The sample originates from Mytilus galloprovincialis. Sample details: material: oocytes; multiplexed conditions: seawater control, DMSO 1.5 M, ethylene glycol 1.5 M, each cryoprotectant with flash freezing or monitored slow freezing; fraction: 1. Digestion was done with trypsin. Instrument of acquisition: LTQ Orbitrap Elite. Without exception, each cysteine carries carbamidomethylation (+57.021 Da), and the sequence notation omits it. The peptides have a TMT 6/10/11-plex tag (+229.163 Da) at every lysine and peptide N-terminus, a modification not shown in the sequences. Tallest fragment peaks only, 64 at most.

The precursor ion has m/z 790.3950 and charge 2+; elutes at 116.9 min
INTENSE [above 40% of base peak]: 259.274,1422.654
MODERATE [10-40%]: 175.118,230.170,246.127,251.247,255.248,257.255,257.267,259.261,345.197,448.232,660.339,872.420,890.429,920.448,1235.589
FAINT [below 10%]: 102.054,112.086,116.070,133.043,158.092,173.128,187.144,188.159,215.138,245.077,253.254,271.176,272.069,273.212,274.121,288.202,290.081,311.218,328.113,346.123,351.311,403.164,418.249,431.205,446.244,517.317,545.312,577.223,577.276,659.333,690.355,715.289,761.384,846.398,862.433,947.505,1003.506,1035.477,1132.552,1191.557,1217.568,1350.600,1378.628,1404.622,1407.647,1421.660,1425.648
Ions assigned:
ion	m/z
y1 +R	175.12
y2 +L	288.20
y3 +C	448.23
y4 +E	577.28
y5 +I	690.36
y7 +ET	920.45
y8 +D	1035.48
y10 +TV	1235.59
b1 +D	345.20
b2 +T	446.24
b3 +V	545.31
b4 +D	660.34
b6 +ET	890.43
b7 +I	1003.51
b8 +E	1132.55
y1-NH3	158.09
y2-NH3	271.18
y3-NH3	431.21
b6-H2O	872.42
a2	418.25
a3	517.32
a6	862.43
internal DET-H2O	328.11
internal DET	346.12
internal IEC	403.16
imm(E)	102.05
imm(R-NH3)	112.09
imm(C(cam))	133.04
cleaved tag	230.17
Putative peptide: DTVDETIECLR
Probability correct: 95%
Could also be: n/a
PTMs: only the fixed ones; Calculated mass: 1578.7762 Da; Precursor error: -0.5 ppm; Intensity explained: 44%; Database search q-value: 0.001; Protein's organism: Mytilus galloprovincialis; Precursor neutral mass: 1578.775 Da; Residues whose order the peaks leave open: E5-T6